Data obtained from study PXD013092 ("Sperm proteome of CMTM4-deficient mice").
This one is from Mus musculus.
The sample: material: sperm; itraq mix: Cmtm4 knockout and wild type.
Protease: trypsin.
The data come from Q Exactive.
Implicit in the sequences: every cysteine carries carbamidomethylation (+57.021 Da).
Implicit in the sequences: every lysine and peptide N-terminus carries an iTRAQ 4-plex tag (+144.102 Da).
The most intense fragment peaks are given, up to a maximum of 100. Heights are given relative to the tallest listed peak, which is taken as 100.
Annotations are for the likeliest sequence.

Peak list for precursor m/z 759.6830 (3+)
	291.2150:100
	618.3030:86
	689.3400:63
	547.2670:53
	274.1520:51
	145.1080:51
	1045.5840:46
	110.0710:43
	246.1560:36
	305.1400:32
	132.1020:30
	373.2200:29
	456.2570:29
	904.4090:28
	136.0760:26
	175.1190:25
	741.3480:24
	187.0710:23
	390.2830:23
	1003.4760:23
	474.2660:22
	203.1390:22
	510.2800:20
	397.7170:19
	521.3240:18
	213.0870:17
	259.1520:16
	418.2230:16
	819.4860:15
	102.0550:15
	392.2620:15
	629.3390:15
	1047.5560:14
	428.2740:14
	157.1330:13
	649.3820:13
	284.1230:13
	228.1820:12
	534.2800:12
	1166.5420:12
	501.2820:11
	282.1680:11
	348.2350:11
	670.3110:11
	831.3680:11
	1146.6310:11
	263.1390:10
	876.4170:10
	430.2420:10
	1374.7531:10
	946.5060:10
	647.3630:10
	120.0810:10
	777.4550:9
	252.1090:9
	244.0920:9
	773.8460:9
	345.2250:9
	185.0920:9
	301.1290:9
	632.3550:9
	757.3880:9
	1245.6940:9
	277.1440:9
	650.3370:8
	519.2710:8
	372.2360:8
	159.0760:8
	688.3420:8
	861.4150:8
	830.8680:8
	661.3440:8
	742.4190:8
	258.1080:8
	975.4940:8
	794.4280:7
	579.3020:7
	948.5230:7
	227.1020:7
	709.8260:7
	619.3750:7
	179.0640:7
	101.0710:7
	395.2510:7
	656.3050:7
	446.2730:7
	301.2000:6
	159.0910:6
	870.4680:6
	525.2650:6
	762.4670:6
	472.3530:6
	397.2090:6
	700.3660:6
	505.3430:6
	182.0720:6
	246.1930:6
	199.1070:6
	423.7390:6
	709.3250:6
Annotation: 102.0550: immonium E; 110.0710: immonium H; 132.1020: y(1); 136.0760: immonium Y; 145.1080: tag ion; 203.1390: y(2); 282.1680: b(1); 395.2510: b(2); 510.2800: b(3); 670.3110: b(4); 709.3250: b(10)++; 709.8260: b(10)++ 13C; 741.3480: b(5); 773.8460: b(11)++; 830.8680: b(12)++; 831.3680: b(12)++ 13C; 876.4170: a(6); 904.4090: b(6); 1003.4760: b(7); 1166.5420: b(8)
Ranked matches:
  HIDCAYVYHNENEVGEAI [very strong]
Modified residues: only the fixed ones
Chemical formula: C96[13C]3H145N26[15N]O33S
Theoretical neutral mass: 2276.0290 Da
Explained intensity: 23%
Protein's organism: Mus musculus
Precursor neutral mass: 2276.027 Da
Cleavage: one end was not made by the enzyme